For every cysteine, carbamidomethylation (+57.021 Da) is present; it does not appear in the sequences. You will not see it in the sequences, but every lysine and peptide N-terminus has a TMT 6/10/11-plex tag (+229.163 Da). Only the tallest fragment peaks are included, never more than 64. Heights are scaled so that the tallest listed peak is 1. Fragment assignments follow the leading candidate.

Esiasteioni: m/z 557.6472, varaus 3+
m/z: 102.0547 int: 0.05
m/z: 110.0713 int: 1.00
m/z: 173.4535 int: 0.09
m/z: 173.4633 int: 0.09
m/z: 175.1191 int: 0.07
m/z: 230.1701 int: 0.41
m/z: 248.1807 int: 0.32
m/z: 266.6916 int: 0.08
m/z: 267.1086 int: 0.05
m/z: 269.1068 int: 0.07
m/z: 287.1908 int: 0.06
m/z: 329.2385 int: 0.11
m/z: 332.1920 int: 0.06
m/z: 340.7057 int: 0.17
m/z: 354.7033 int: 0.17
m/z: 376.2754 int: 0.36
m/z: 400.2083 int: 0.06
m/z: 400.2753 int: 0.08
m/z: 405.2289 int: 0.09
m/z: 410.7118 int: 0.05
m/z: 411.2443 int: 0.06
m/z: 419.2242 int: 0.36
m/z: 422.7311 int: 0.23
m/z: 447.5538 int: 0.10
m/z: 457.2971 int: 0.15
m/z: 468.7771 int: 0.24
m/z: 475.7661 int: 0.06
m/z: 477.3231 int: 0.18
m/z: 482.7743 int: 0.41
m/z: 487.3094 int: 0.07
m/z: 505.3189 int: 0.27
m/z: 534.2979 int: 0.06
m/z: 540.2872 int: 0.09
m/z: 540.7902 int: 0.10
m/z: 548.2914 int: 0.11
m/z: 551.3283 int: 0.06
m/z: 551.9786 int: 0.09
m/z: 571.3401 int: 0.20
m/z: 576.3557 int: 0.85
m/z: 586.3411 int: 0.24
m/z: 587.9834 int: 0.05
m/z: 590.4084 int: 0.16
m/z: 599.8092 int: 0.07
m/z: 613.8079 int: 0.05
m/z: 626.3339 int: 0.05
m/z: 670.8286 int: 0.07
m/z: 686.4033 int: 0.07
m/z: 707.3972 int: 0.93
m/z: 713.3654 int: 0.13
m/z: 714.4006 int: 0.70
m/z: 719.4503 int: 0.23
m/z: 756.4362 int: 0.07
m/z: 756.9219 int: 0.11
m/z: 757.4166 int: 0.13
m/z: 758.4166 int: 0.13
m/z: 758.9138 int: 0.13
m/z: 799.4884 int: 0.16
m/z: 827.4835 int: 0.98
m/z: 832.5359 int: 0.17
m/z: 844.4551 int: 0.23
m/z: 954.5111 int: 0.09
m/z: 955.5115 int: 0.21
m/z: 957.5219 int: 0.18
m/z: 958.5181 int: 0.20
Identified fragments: 376.2754 (y1); 505.3189 (y2); 576.3557 (y3); 707.3972 (y4); 844.4551 (y5); 422.7311 (y5^2); 329.2385 (b1); 457.2971 (b2); 586.3411 (b3); 714.4006 (b4); 827.4835 (b5); 482.7743 (b6^2); 548.2914 (b7^2); 487.3094 (y2-18); 534.2979 (y7-18^2); 686.4033 (a4); 799.4884 (a5); 551.9786 (precursor-17^3); 269.1068 (internal-HM); 102.0547 (immonium E); 110.0713 (immonium H); 230.1701 (whole tag)
Shortlist:
  VQEQLHMAEK (0.99)
Matched intensity: 60% | Bonds covered: 9 of 9 | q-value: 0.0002 | Protein: Leucine zipper transcription factor-like protein 1 (LZTFL1, Q9NQ48) | Residues: 250-259

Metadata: Organism: Homo sapiens. Sample conditions: material: sperm from semen; clinical group: normal. Peptides were produced with trypsin as the protease. Acquisition details: instrument Orbitrap Fusion, fragmentation HCD.